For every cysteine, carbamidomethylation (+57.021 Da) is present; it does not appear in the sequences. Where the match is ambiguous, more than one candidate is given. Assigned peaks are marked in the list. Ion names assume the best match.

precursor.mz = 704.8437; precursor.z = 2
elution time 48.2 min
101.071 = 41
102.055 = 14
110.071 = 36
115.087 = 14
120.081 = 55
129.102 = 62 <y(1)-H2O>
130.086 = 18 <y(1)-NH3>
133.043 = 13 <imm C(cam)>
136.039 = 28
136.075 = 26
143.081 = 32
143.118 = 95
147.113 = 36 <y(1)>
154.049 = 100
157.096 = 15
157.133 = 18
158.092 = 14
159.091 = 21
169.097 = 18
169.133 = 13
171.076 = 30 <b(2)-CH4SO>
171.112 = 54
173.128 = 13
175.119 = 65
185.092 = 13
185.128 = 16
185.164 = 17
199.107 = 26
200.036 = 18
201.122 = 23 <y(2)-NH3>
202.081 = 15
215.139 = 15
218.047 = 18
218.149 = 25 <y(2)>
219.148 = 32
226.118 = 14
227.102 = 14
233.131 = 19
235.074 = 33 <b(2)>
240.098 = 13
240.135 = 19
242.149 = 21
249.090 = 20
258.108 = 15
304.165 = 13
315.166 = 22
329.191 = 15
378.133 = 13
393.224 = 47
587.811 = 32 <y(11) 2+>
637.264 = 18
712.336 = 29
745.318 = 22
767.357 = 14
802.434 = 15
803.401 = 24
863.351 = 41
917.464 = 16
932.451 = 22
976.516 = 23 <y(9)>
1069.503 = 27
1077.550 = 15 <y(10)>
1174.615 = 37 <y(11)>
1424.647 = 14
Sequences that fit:
#1 SM[Oxidation]PTSCALDIVAK 90%
Precursor error: -0.7 ppm
Share of listed intensity explained: 21%
Backbone bonds with an ion: 5 of 12

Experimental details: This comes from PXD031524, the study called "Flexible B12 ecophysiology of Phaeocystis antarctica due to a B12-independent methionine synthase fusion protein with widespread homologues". Source species: Phaeocystis antarctica. Tryptic digests of culture proteins; trap and C18 reverse-phase nano-LC (140 min gradient) on a Q Exactive Orbitrap, data-dependent top-10 MS2, label-free. Digested with trypsin. Spectra from Q Exactive.